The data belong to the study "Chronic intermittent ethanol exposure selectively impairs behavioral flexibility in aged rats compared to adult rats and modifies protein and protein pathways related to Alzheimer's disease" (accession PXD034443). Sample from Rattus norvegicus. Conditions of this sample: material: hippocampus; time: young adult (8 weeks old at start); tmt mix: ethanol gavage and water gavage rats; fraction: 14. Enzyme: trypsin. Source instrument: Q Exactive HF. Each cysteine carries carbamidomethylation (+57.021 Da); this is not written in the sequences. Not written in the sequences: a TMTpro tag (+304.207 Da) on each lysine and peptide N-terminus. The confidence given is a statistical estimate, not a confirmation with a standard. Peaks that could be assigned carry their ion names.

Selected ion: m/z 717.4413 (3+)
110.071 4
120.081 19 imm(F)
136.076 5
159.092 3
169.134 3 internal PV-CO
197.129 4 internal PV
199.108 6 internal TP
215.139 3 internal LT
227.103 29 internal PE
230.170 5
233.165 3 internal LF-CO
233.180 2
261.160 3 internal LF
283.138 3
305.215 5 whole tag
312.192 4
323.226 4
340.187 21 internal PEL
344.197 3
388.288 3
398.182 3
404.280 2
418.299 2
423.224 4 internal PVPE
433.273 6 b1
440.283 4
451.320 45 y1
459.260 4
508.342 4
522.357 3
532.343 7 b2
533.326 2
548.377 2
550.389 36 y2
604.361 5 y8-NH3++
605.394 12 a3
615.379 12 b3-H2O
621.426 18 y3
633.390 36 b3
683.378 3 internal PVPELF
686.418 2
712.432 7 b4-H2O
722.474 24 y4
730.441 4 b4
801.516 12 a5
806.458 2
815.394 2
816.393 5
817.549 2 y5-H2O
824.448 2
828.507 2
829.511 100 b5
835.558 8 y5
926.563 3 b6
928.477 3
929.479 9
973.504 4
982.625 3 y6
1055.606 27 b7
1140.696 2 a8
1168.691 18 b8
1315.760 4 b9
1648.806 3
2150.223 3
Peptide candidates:
#1 QVTPVPELFLTAVK (0.99)
Formula: C89[13C]14H170N18[15N]4O26; Calculated mass: 2149.3008 Da; Precursor mass error: +0.6 ppm; Explained intensity: 83%; Backbone bonds with an ion: 13 of 13; Protein match: Presequence protease, mitochondrial (Pitrm1, A0A0G2K6D5); Position in protein: 52-65; Protein's organism: Rattus norvegicus; Neutral mass: 2149.302 Da; Cleavage: one end was not made by the enzyme